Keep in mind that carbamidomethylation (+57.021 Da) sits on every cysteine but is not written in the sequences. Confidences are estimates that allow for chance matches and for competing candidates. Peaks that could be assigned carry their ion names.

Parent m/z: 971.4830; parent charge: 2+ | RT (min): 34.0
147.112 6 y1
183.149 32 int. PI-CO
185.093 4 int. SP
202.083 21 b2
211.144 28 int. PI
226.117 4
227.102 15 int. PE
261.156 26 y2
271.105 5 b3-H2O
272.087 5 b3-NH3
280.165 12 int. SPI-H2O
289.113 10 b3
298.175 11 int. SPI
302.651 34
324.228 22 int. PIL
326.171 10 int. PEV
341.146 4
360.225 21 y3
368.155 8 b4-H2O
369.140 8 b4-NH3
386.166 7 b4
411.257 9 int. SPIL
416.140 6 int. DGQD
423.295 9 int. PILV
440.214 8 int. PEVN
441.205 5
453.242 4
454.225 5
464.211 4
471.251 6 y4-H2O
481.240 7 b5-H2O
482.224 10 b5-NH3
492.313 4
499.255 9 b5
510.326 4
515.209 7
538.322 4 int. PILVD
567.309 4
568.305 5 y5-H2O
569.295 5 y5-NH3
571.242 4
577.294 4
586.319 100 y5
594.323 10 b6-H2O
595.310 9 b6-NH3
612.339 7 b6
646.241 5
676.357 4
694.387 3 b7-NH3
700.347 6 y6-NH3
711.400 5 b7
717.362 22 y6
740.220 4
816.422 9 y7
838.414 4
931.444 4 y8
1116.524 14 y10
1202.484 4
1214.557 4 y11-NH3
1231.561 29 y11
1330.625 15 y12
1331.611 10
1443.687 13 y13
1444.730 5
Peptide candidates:
1. SNSPILVDGQDVMPEVNK	very strong
Formula: C82H136N22O30S
Share of listed intensity explained: 83%
Backbone bonds with an ion: 14 of 17
Species: Echinococcus multilocularis
Neutral mass: 1940.951 Da

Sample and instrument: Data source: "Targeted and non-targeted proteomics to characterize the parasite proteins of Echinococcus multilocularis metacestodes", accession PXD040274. Sample species: Echinococcus multilocularis. The enzyme used for digestion was trypsin. Fragmentation: HCD.